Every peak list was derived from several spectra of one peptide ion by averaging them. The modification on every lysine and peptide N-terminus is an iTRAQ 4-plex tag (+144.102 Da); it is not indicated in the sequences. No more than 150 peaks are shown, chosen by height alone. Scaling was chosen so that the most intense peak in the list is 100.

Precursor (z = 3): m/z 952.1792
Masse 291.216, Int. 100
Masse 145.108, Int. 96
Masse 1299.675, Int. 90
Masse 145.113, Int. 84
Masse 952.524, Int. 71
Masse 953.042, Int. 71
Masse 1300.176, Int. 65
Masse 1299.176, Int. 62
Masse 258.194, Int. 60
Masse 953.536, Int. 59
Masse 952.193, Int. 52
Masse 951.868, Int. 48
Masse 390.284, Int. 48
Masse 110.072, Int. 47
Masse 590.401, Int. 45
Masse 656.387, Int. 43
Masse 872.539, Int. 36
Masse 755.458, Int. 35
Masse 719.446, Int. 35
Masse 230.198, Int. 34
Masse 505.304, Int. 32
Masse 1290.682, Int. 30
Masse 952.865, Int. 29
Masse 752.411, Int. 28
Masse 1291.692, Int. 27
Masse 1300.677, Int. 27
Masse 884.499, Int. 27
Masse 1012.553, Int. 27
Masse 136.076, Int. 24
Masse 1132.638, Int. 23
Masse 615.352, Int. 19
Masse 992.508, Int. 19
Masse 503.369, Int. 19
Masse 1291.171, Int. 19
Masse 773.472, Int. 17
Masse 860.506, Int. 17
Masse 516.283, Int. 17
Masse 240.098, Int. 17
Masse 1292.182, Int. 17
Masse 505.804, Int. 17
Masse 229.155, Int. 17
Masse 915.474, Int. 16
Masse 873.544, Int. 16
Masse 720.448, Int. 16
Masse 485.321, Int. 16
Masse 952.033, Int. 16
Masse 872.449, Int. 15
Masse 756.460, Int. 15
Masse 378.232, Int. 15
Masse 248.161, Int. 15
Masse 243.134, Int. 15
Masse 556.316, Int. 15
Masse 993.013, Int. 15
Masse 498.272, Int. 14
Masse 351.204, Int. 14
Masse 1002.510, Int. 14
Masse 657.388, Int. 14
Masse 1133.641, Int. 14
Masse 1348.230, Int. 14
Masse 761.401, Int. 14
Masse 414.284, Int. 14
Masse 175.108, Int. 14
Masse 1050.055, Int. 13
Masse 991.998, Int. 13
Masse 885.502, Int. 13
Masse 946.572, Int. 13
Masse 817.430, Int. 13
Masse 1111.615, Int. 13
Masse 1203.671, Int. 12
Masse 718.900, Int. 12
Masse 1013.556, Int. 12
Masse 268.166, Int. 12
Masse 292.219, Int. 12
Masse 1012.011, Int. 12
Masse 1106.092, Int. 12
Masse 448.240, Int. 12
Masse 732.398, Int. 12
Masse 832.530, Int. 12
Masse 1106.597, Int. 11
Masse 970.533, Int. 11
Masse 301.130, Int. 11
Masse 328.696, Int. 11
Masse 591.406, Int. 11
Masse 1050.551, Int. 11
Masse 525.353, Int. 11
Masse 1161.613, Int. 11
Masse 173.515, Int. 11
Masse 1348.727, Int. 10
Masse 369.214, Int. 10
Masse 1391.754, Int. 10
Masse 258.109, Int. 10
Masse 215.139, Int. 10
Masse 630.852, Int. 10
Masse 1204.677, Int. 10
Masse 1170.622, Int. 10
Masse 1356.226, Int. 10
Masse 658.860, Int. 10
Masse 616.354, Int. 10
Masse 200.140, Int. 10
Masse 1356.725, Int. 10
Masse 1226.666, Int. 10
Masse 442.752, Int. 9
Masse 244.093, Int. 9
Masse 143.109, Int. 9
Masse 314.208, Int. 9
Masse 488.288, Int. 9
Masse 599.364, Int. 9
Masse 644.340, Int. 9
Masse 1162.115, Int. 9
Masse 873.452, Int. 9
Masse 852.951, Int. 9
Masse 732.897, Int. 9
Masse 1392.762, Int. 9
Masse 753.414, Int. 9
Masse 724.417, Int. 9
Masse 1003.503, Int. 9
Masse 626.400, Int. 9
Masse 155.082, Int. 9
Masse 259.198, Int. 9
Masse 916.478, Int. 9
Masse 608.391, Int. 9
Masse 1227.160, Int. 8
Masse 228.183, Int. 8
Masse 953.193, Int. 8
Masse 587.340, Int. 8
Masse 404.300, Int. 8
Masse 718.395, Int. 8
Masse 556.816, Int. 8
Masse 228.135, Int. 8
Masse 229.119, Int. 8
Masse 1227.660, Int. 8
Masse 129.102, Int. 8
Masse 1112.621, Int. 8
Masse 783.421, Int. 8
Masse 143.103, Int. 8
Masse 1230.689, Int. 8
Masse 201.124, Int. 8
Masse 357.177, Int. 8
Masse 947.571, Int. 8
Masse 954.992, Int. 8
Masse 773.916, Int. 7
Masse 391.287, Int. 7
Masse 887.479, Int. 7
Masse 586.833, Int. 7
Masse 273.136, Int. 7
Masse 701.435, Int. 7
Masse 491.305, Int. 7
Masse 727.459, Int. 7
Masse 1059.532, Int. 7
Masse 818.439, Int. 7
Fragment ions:
291.216,y1
390.284,y2
503.369,y3
590.401,y4
719.446,y5
832.530,y6
946.572,y7
1132.638,y9
1203.671,y10
1391.754,y12
991.998,y17 2+
1299.176,y23 2+
258.194,b1
525.353,b4
626.400,b5
773.472,b6
872.539,b7
505.304,b8 2+
586.833,b9 2+
658.860,b11 2+
732.398,b12 2+
954.992,b17 2+
1012.011,b18 2+
701.435,y5-H2O
761.401,y13-NH3 2+
608.391,b5-H2O
755.458,b6-H2O
773.916,b13-H2O 2+
817.430,b14-H2O 2+
852.951,b15-H2O 2+
230.198,a1
952.193,prec 3+
155.082,int(PG)
200.140,int(NI-CO)
201.124,int(SL)
215.139,int(LT)
228.135,int(NI)
240.098,int(AGE-H2O)
243.134,int(IE)
244.093,int(EN)
258.109,int(AGE)
268.166,int(PGL)
273.136,int(HY-CO)
301.130,int(HY)
357.177,int(ENI)
369.214,int(PGLT)
516.283,int(PGLTF)
615.352,int(PGLTFV)
110.072,imm(H)
136.076,imm(Y)
145.108,whole tag
259.198,b1 13C
292.219,y1 13C
391.287,y2 13C
505.804,b8 2+ 13C
587.340,b9 2+ 13C
591.406,y4 13C
616.354,int(PGLTFV) 13C
720.448,y5 13C
732.897,b12 2+ 13C
756.460,b6-H2O 13C
873.544,b7 13C
947.571,y7 13C
952.524,prec 3+ 13C
952.865,prec 3+ 13C2
953.193,prec 3+ 13C3
992.508,y17 2+ 13C
993.013,y17 2+ 13C2
1133.641,y9 13C
1204.677,y10 13C
1299.675,y23 2+ 13C
1300.176,y23 2+ 13C2
1300.677,y23 2+ 13C3
1392.762,y12 13C
Sequence: IPGLTFVHYSGFTSAGENIESLVK (confident)
Modifications: only the fixed ones | Explained intensity: 58% | Cleavages seen: 18 of 23

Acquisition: In terms of species, the sample is from Plasmodium falciparum. Fragmentation: HCD.